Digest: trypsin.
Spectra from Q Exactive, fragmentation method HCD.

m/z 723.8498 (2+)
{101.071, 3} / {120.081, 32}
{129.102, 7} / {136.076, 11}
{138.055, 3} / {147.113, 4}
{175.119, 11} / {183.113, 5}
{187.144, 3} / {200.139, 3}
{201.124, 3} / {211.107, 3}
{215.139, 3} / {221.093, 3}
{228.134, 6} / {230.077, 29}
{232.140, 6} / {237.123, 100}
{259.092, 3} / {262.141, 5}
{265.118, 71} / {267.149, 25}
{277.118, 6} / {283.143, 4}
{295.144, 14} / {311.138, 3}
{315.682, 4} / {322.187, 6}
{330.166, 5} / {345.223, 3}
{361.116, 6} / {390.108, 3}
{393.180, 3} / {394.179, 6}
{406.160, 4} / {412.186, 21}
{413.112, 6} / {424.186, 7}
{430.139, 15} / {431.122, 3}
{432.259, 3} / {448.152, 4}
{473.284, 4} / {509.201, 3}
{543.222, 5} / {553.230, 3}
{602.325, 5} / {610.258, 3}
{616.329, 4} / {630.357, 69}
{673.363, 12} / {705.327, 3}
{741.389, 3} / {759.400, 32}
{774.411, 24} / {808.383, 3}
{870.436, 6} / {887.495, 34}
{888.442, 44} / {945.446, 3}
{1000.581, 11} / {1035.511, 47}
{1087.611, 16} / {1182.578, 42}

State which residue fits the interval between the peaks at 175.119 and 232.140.
Peak-to-peak difference 57.021; matches glycine (G), residue mass 57.021.

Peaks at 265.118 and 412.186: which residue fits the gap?
Difference 147.068, in line with phenylalanine (F) (residue mass 147.068).

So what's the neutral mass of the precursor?
1445.685 Da, where the mass equals 2 times (m/z − 1.00728).

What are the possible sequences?
1. TYFFEEPTSLGR [near certain, 99%]

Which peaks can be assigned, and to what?
120.081 [immonium F], 136.076 [immonium Y], 175.119 [y1], 183.113 [internal SL-H2O], 201.124 [internal SL], 232.140 [y2], 237.123 [a2], 259.092 [internal EE], 265.118 [b2], 267.149 [internal FF-CO], 277.118 [internal FE], 283.143 [internal YF-CO], 295.144 [internal FF], 311.138 [internal YF], 315.682 [y6^2+], 345.223 [y3], 394.179 [b3-H2O], 406.160 [internal FEE], 412.186 [b3], 424.186 [internal FFE], 432.259 [y4], 553.230 [internal FFEE], 630.357 [y6], 741.389 [y7-H2O], 759.400 [y7], 870.436 [y8-H2O], 888.442 [y8], 1035.511 [y9], 1182.578 [y10]

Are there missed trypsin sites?
None.